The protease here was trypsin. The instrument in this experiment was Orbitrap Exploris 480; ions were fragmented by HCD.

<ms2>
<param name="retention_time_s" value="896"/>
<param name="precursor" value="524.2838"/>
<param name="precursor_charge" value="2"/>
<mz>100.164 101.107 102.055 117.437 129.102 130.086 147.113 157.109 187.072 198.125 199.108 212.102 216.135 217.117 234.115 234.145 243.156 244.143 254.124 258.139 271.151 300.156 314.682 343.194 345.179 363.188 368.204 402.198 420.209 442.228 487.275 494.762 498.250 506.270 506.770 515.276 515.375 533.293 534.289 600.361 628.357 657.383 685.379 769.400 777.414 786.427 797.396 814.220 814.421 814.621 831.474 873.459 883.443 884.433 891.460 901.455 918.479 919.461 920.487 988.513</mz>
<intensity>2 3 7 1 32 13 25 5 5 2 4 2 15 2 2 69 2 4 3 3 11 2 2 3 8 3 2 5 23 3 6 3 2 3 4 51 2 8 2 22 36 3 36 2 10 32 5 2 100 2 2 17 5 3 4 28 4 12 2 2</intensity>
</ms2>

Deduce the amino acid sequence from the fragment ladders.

Precursor m/z 524.2838 at 2+ works out to 1046.553 Da neutral mass.

y ladder (C-terminus first), start = water + proton (19.018):
y1 147.113: +128.095 = K
y2 234.145: +87.032 = S
y3 363.188: +129.043 = E
y4 420.209: +57.021 = G
y5 533.293: +113.084 = L/I
y7 777.414: +244.121 = possibly F + P, or L/I + M (order not shown)
y8 891.460: +114.046 = N
Last y -> MH+ (whole peptide): 156.10 = R

Starting from a proton (1.007), the b series reads from the N-terminus:
b2 271.151: +270.144 = possibly N + R (order not shown)
b3 368.204: +97.053 = P
b4 515.276: +147.072 = F
b5 628.357: +113.081 = L/I
b6 685.379: +57.022 = G
b7 814.421: +129.042 = E
b8 901.455: +87.034 = S
Subtract the last b ion from the whole peptide (MH+, less water): 128.09 = K

The assignment is RNPFIGESK, and calculation gives its mass as 1046.551 Da. These steps cannot tell L from I.

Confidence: high
Peaks accounted for:
147.113,y1
234.145,y2
363.188,y3
420.209,y4
533.293,y5
777.414,y7
891.460,y8
271.151,b2
368.204,b3
515.276,b4
258.139,b4²⁺
628.357,b5
314.682,b5²⁺
685.379,b6
343.194,b6²⁺
814.421,b7
901.455,b8
129.102,y1-H2O
130.086,y1-NH3
216.135,y2-H2O
217.117,y2-NH3
345.179,y3-H2O
402.198,y4-H2O
254.124,b2-NH3
498.250,b4-NH3
797.396,b7-NH3
883.443,b8-H2O
884.433,b8-NH3
442.228,b8-H2O²⁺
243.156,a2
487.275,a4
600.361,a5
657.383,a6
786.427,a7
873.459,a8
187.072,int(GE)
212.102,int(NP)
300.156,int(IGE)
101.107,Imm-K
102.055,Imm-E